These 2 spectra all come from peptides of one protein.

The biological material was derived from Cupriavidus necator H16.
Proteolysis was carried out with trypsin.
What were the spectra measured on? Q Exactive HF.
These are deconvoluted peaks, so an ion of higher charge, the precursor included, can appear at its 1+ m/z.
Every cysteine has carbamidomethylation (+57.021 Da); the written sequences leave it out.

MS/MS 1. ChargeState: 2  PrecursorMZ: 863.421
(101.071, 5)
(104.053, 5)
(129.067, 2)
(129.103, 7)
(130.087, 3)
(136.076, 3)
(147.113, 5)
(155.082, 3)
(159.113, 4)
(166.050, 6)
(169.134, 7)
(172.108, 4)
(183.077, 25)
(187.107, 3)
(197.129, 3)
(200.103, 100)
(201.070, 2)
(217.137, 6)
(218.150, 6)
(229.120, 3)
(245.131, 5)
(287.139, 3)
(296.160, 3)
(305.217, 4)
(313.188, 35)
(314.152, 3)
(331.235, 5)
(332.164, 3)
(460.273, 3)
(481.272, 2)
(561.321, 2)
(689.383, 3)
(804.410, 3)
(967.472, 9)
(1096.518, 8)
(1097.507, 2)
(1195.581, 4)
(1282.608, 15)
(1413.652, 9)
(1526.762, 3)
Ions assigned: y1+ +K at 147.113, y2+ +A at 218.150, y3+ +L at 331.235, y4+ +E at 460.273, y5+ +T at 561.321, y6+ +Q at 689.383, y7+ +D at 804.410, y8+ +Y at 967.472, y9+ +E at 1096.518, y10+ +V at 1195.581, y11+ +S at 1282.608, y12+ +M at 1413.652, y13+ +L at 1526.762, b2+ +AQ at 200.103, b3+ +L at 313.188, y1-H2O+ at 129.103, y1-NH3+ at 130.087, b2-NH3+ at 183.077, b3-NH3+ at 296.160, a2+ at 172.108, internal SV-CO at 159.113, internal SV at 187.107, internal LM-CO at 217.137, internal VE at 229.120, internal LM at 245.131, internal LMS-H2O at 314.152, internal LMS at 332.164, imm Q at 101.071, imm M at 104.053, imm Y at 136.076
Best hit: AQLMSVEYDQTELAK (firm, 99%)

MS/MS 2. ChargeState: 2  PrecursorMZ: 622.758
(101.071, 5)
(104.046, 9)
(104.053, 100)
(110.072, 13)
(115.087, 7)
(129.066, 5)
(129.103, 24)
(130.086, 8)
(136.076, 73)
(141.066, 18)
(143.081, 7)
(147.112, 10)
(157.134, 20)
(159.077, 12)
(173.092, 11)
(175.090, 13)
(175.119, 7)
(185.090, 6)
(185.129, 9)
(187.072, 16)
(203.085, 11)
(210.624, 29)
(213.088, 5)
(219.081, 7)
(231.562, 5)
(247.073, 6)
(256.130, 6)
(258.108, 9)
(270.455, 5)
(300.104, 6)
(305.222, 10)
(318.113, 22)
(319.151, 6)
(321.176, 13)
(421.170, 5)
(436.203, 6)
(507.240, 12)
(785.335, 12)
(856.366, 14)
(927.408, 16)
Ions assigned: y1+ +K at 147.112, y3+ +SS at 321.176, y4+ +D at 436.203, y5+ +A at 507.240, y7+ +YD at 785.335, y8+ +A at 856.366, y9+ +A at 927.408, b2+ +AD at 187.072, b3+ +M at 318.113, y1-H2O+ at 129.103, y1-NH3+ at 130.086, b3-H2O+ at 300.104, a2+ at 159.077, internal AA-CO at 115.087, internal AA at 143.081, internal MA-CO at 175.090, internal MA at 203.085, internal DM-CO at 219.081, internal DM at 247.073, internal AAYD at 421.170, imm M at 104.053, imm Y at 136.076
Best hit: ADMAAYDADSSK (firm, 99%)

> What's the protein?
Isocitrate lyase (iclA, Q0K9L3).

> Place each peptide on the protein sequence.
ADMAAYDADSSK (55-66), AQLMSVEYDQTELAK (408-422).

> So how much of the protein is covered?
Out of 526 residues, 27; that is 5%.